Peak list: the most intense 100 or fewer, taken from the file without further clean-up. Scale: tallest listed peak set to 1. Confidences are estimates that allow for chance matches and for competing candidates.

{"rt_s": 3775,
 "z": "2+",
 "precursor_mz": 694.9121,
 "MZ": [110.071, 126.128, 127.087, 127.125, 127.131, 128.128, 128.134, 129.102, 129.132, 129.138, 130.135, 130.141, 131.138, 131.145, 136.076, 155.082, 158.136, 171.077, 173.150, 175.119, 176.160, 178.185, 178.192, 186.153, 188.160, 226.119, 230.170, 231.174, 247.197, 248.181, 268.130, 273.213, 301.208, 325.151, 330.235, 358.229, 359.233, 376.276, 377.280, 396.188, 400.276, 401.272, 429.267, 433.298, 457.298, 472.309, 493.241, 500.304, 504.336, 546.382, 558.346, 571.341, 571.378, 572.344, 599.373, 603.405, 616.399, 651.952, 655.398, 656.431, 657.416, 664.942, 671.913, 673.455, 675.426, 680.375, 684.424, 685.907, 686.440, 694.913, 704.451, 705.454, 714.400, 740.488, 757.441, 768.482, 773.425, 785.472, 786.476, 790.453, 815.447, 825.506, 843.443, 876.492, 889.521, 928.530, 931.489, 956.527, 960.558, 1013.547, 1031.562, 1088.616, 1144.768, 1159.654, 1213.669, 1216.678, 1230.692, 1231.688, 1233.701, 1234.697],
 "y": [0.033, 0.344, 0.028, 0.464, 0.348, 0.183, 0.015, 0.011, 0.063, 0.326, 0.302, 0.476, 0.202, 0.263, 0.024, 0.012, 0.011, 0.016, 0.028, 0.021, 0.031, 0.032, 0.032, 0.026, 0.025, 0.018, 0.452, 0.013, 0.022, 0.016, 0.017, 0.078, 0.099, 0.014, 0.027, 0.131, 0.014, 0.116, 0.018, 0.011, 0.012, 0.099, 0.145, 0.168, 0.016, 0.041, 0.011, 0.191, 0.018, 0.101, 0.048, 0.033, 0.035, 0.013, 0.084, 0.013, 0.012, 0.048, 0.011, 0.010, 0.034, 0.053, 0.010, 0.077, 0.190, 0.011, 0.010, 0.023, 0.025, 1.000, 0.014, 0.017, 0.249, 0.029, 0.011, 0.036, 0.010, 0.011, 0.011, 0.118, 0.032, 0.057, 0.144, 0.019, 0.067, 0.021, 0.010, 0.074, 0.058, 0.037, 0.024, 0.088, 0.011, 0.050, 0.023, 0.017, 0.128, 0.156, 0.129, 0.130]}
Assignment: (+229.16)-AGAAVDELGK(+229.16) (0.99)
PTMs: a TMT 6/10/11-plex tag on the N-terminus and a TMT 6/10/11-plex tag on K10
Theoretical neutral mass: 1387.8077 Da
Precursor mass error: +1.4 ppm
Matched intensity: 80%
Protein's organism: Homo sapiens
Order not shown by the fragments: none
Peak labels:
- 126.128: reporter ion
- 127.125: reporter ion
- 127.131: reporter ion
- 128.128: reporter ion
- 128.134: reporter ion
- 129.132: reporter ion
- 129.138: reporter ion
- 130.135: reporter ion
- 130.141: reporter ion
- 131.138: reporter ion
- 131.145: reporter ion
- 230.170: intact tag
- 231.174: intact tag 13C
- 273.213: a1
- 301.208: b1
- 330.235: a2
- 358.229: b2
- 359.233: b2 13C
- 376.276: y1
- 377.280: y1 13C
- 401.272: a3
- 429.267: b3
- 433.298: y2
- 472.309: a4
- 500.304: b4
- 546.382: y3
- 571.378: a5
- 599.373: b5
- 657.416: y4-H2O
- 675.426: y4
- 685.907: prec-H2O++
- 694.913: prec++
- 714.400: b6
- 773.425: y5-NH3
- 790.453: y5
- 815.447: a7
- 843.443: b7
- 889.521: y6
- 928.530: a8
- 956.527: b8
- 960.558: y7
- 1013.547: b9
- 1088.616: y9

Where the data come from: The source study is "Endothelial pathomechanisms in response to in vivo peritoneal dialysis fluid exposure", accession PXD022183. The sample comes from Homo sapiens. The protease here was trypsin. The peptide ions were fragmented by HCD; the mass spectrometer was Q Exactive.